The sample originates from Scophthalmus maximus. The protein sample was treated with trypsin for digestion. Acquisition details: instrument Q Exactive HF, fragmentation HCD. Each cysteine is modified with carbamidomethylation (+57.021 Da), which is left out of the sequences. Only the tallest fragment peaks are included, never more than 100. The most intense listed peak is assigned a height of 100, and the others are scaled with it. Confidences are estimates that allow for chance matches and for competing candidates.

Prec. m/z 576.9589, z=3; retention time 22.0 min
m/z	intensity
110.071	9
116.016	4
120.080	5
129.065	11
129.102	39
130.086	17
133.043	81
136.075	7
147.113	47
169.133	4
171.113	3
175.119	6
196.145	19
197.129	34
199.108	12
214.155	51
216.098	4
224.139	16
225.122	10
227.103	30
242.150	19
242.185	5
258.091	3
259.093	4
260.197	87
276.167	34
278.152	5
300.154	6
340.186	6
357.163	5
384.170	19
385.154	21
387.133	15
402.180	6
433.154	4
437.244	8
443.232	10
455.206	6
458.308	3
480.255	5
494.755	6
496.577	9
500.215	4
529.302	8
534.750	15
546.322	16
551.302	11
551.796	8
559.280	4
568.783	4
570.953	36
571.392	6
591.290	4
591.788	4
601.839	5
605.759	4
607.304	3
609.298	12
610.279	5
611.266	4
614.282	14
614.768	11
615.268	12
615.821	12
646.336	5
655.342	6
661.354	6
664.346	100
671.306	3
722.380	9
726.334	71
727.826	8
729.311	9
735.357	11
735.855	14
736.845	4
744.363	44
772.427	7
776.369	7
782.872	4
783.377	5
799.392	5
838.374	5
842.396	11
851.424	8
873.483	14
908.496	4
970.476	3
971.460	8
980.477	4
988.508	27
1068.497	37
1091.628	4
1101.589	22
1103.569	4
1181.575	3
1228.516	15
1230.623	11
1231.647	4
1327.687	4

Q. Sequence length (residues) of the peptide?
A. The peptide has 15 residues.

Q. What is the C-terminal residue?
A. K = lysine.

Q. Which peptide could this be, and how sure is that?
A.
#1 QICPEIDTSRPGDIK (0.99)

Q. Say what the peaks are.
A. 147.11 y1; 260.20 y2; 529.30 y5; 772.43 y7; 873.48 y8; 437.24 y8++; 988.51 y9; 494.76 y9++; 1101.59 y10; 551.30 y10++; 1230.62 y11; 615.82 y11++; 1327.69 y12; 664.35 y12++; 443.23 y12+++; 744.36 y13++; 496.58 y13+++; 242.15 b2; 402.18 b3; 129.10 y1-H2O; 130.09 y1-NH3; 242.19 y2-H2O; 607.30 y11-NH3++; 655.34 y12-H2O++; 735.36 y13-H2O++; 735.86 y13-NH3++; 224.14 b2-H2O; 225.12 b2-NH3; 384.17 b3-H2O; 385.15 b3-NH3; 838.37 b7-H2O; 591.79 b10-H2O++; 726.33 b13-H2O++; 782.87 b14-H2O++; 214.16 a2; 570.95 parent-H2O+++; 199.11 PE-CO internal; 227.10 PE internal; 258.09 CP internal; 340.19 PEI internal; 387.13 CPE internal; 500.22 ICPE internal; 133.04 immonium C(cam); 783.38 b14-H2O++ isotope
Further peaks fit a co-eluting peptide: SSEEIESAFR, 2+, precursor 577.77. Ions: 175.12 y1; 433.15 b4; 480.26 y4; 609.30 y5; 722.38 y6; 851.42 y7